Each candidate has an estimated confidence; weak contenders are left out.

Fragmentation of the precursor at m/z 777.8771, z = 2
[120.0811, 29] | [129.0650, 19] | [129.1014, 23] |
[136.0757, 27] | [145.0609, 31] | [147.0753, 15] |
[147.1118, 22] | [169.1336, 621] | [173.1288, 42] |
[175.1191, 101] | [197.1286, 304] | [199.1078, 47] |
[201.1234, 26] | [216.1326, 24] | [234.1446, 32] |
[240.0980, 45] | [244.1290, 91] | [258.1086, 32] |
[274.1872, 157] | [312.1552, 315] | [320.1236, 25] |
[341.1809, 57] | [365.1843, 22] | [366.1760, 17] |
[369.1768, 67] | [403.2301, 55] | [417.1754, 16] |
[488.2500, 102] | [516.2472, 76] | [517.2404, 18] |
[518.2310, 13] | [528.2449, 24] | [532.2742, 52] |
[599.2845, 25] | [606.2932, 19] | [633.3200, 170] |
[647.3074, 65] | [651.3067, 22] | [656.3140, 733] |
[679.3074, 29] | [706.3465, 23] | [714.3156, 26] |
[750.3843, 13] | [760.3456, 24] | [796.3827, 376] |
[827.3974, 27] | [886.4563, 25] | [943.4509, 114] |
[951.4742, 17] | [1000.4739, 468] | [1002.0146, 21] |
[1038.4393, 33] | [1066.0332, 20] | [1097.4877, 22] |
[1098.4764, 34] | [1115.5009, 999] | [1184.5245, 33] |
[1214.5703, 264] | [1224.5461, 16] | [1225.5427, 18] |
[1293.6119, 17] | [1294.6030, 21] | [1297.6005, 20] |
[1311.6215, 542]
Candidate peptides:
#1 SGVPVDGFYTEEVR 0.99
Modified residues: none; Formula: C69H103N17O24; Mass error: +2.2 ppm; Organism: Homo sapiens; Measured neutral mass: 1553.740 Da; Residues whose order the peaks leave open: S1-G2
Peak assignments:
175.1191 y1
274.1872 y2
403.2301 y3
532.2742 y4
633.3200 y5
796.3827 y6
943.4509 y7
1000.4739 y8
1115.5009 y9
1214.5703 y10
1311.6215 y11
656.3140 y11^2+
145.0609 b2
244.1290 b3
341.1809 b4
1097.4877 y9-H2O
1098.4764 y9-NH3
1293.6119 y11-H2O
1294.6030 y11-NH3
647.3074 y11-H2O^2+
216.1326 a3
169.1336 int(VP-CO)
197.1286 int(VP)
312.1552 int(PVD)
320.1236 int(DGF)
369.1768 int(PVDG)
516.2472 int(PVDGF)
679.3074 int(PVDGFY)
120.0811 imm. F
136.0757 imm. Y

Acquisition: In terms of species, the sample is from Homo sapiens. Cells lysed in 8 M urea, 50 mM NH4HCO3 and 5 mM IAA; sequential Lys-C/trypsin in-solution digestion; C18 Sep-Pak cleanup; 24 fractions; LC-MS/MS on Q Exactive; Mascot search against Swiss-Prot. Fragmentation mode: HCD.